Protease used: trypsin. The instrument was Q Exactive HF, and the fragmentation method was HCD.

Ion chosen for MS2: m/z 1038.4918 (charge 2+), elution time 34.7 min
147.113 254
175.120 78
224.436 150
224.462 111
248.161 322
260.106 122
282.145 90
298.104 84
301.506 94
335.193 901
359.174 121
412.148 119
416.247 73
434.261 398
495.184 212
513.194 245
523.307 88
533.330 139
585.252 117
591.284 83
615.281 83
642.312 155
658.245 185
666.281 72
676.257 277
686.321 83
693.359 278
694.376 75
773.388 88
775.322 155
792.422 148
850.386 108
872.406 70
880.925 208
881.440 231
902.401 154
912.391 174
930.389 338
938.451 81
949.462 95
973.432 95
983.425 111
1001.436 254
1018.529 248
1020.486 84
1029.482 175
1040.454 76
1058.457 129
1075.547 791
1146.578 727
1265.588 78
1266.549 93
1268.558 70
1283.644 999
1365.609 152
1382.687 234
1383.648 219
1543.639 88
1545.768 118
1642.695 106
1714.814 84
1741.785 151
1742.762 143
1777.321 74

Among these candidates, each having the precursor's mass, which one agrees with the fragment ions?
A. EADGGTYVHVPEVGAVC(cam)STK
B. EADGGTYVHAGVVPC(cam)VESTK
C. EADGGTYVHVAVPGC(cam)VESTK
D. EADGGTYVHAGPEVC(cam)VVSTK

EADGGTYVHAGPEVC(cam)VVSTK, listed as D.

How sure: very high
Identified fragments: y1 (147.113), y2 (248.161), y3 (335.193), y4 (434.261), y5 (533.330), y6 (693.359), y7 (792.422), y9 (1018.529), y10 (1075.547), y11 (1146.578), y12 (1283.644), y12^2+ (642.312), y13 (1382.687), y14 (1545.768), y14^2+ (773.388), y17^2+ (880.925), y18^2+ (938.451), b9 (930.389), b10 (1001.436), b11 (1058.457), b15 (1543.639), b16 (1642.695), b17 (1741.785), y4-H2O (416.247), y17-NH3^2+ (872.406), b3-H2O (298.104), b5-H2O (412.148), b6-H2O (513.194), b7-H2O (676.257), b8-H2O (775.322), b9-H2O (912.391), b10-H2O (983.425), b11-H2O (1040.454), b13-H2O (1266.549), b14-H2O (1365.609), a9 (902.401), a10 (973.432), parent-H2O^2+ (1029.482), int(VC(cam)) (260.106), int(VC(cam)V) (359.174)